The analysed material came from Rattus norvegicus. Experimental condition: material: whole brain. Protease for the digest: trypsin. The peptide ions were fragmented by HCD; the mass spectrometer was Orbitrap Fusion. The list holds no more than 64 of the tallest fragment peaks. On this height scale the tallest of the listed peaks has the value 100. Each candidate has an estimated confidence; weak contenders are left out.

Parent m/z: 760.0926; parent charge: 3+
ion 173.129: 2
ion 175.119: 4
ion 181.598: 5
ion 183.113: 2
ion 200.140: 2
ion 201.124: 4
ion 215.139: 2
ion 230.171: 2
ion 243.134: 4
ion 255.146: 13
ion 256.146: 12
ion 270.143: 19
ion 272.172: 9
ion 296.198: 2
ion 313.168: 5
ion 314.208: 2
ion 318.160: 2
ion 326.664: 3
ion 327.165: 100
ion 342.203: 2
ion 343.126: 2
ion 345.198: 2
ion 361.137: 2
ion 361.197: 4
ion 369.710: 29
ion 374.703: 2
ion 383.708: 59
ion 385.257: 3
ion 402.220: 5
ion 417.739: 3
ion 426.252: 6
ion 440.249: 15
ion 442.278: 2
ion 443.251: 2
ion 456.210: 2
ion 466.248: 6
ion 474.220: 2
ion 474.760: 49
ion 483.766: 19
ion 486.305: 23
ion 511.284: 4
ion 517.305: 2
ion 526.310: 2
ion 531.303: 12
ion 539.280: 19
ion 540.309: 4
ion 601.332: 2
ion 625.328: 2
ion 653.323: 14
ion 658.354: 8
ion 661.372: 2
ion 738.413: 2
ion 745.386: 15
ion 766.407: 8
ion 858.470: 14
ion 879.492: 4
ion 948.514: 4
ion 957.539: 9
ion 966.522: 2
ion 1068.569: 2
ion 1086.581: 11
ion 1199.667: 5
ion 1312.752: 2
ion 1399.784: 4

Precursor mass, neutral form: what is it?
The calculation (m/z − 1.00728) × 3 returns 2277.256 Da.

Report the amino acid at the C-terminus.
R, arginine.

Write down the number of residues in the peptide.
19 amino acid residues.

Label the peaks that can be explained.
327.17  b4++
383.71  b5++
474.76  b7-H2O++
486.31  y4
270.14  b3++
539.28  b3
483.77  b7++
745.39  y7
440.25  b6++
858.47  y8
653.32  b4
255.15  y2-NH3
531.30  b8-H2O++
1086.58  y10
957.54  y9
272.17  y2
766.41  b5
658.35  y6
1199.67  y11
402.22  b2
540.31  b8++
243.13  LE internal
201.12  IS internal
1399.78  y13
175.12  y1
511.28  a3
948.51  b7-H2O
879.49  b6
385.26  y3
296.20  LIS-H2O internal
374.70  b5-H2O++
1312.75  y12
342.20  LEV internal
661.37  b10++
345.20  b1
738.41  a5
314.21  LIS internal
215.14  TL internal
361.14  SGDT internal
173.13  IS-CO internal
318.16  b4-H2O++
601.33  y5
183.11  IS-H2O internal
230.17  whole tag
443.25  SLLE internal
625.33  a4
966.52  b7
1068.57  y10-H2O

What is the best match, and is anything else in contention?
[TMT6plex]-DGHNLISLLEVLSGDTLPR
How sure: very high

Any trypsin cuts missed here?
None.

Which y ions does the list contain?
y1, y2, y3, y4, y5, y6, y7, y8, y9, y10, y11, y12 and y13.

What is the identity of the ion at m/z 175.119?
m/z 175.119 is assigned as y1, that is, the last residue (R), charge 1+.

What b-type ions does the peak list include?
b1, b2, b3, b4, b5, b6, b7, b8 and b10.